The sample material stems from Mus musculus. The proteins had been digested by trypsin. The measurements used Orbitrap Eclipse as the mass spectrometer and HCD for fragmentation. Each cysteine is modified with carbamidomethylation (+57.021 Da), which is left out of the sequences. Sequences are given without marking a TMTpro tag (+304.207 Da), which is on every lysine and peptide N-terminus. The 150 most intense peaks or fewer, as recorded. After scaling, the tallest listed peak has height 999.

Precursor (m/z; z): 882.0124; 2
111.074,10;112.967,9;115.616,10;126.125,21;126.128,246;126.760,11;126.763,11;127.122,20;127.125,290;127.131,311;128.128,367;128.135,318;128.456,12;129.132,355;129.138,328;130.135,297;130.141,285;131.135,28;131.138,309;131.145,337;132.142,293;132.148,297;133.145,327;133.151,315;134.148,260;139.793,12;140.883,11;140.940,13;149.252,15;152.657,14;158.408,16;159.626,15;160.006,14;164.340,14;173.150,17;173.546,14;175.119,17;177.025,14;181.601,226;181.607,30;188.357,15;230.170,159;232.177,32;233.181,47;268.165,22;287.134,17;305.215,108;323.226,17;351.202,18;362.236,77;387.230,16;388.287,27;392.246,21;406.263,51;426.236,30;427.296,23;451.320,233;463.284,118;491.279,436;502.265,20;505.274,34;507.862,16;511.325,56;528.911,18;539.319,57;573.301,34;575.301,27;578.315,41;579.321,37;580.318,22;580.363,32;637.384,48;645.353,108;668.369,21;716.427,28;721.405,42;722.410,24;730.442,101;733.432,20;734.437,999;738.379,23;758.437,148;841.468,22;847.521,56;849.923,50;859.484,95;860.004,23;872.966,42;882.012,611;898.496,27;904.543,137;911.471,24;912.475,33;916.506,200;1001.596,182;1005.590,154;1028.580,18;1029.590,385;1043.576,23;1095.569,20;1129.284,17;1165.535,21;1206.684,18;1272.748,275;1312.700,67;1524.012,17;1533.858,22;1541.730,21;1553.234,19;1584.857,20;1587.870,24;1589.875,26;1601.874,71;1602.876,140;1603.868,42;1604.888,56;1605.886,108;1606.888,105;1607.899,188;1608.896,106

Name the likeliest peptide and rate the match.
GEPGITGLPGEK - confident

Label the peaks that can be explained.
451.320 y1, 580.363 y2, 637.384 y3, 734.437 y4, 847.521 y5, 904.543 y6, 1005.590 y7, 1272.748 y10, 362.236 b1, 491.279 b2, 645.353 b4, 758.437 b5, 859.484 b6, 916.506 b7, 1029.590 b8, 1312.700 b11, 716.427 y4-18, 841.468 b6-18, 898.496 b7-18, 463.284 a2, 730.442 a5, 1001.596 a8, 882.012 prec^2, 268.165 int. PGI, 426.236 int. PGITG, 539.319 int. PGITGL, 305.215 tag ion, 126.125 reporter ion, 126.128 reporter ion, 127.122 reporter ion, 127.125 reporter ion, 127.131 reporter ion, 128.128 reporter ion, 128.135 reporter ion, 129.132 reporter ion, 129.138 reporter ion, 130.135 reporter ion, 130.141 reporter ion, 131.135 reporter ion, 131.138 reporter ion, 131.145 reporter ion, 132.142 reporter ion, 132.148 reporter ion, 133.145 reporter ion, 133.151 reporter ion, 134.148 reporter ion